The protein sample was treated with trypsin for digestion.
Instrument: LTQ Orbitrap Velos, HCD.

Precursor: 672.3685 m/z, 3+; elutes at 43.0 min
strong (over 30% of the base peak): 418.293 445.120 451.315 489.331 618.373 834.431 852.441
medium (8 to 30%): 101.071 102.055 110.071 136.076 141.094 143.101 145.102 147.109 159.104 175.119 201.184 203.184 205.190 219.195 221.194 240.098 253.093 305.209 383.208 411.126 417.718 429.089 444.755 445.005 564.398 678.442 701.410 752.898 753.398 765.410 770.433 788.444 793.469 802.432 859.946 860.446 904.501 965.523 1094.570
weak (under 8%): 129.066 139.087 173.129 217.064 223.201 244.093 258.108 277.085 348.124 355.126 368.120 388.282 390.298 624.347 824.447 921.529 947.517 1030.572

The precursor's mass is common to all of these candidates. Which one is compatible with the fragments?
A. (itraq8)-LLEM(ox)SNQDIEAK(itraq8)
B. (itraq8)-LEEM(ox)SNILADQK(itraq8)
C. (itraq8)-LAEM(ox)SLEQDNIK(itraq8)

Final answer: C, (itraq8)-LAEM(ox)SLEQDNIK(itraq8). Matches (b and y ions) = 2 for A, 2 for B and 12 for C.

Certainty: almost certain, 99%
Ion assignments: 101.071 immonium Q, 102.055 immonium E, 240.098 internal EQ-H2O, 244.093 internal QD, 258.108 internal EQ, 277.085 internal EM(ox), 305.209 intact tag, 348.124 internal AEM(ox), 390.298 a1, 418.293 b1, 451.315 y1, 489.331 b2, 564.398 y2, 618.373 b3, 678.442 y3, 701.410 b4-CH4SO, 765.410 b4, 788.444 b5-CH4SO, 793.469 y4, 824.447 a5, 834.431 b5-H2O, 852.441 b5, 904.501 y5-NH3, 921.529 y5, 947.517 b6-H2O, 965.523 b6, 1030.572 b7-CH4SO, 1094.570 b7